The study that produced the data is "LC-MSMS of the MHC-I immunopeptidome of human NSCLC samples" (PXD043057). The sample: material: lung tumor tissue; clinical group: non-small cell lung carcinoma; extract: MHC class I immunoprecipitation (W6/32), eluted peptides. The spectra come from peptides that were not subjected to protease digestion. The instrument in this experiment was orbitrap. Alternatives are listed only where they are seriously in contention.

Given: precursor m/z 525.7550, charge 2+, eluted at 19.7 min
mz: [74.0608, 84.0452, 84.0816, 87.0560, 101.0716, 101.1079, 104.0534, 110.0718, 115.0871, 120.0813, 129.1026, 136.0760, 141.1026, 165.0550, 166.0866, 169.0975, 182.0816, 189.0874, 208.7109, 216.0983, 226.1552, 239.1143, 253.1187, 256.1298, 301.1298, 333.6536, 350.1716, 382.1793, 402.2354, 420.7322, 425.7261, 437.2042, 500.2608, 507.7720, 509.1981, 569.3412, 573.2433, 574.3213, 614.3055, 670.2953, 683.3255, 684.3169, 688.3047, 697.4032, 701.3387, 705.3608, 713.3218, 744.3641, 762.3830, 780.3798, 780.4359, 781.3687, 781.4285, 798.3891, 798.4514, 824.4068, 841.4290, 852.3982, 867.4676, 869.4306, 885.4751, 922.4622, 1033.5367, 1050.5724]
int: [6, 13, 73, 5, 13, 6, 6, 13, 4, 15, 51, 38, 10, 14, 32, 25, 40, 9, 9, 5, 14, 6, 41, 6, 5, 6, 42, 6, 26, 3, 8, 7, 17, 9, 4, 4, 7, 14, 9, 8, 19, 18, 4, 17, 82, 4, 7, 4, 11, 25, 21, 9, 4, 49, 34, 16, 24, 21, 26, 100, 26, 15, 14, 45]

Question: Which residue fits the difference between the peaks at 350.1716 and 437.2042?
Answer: Here the gap is 87.0326, a match for serine (S) with its residue mass of 87.0320.

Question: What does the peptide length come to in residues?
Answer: A total of 9 residues.

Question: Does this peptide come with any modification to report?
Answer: No modification to report.

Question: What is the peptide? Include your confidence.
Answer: KAYHNSPAY (confident)

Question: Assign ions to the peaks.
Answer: 84.0816 -> imm K-17, 87.0560 -> imm N, 101.1079 -> a1, 110.0718 -> imm H, 136.0760 -> imm Y, 141.1026 -> internal-PA-28, 169.0975 -> internal-PA, 182.0816 -> y1, 253.1187 -> y2, 256.1298 -> internal-SPA, 301.1298 -> internal-YH, 350.1716 -> y3, 437.2042 -> y4, 500.2608 -> b4, 614.3055 -> b5, 670.2953 -> y6-18, 683.3255 -> b6-18, 684.3169 -> b6-17, 688.3047 -> y6, 701.3387 -> b6, 780.3798 -> b7-18, 781.3687 -> b7-17, 798.3891 -> b7, 841.4290 -> a8, 852.3982 -> b8-17, 869.4306 -> b8
Likely also present: KPKSQQTSF, 2+, precursor 525.78. Ions: 166.0866 -> y1, 226.1552 -> b2, 569.3412 -> b5, 697.4032 -> b6, 798.4514 -> b7, 885.4751 -> b8, 922.4622 -> y8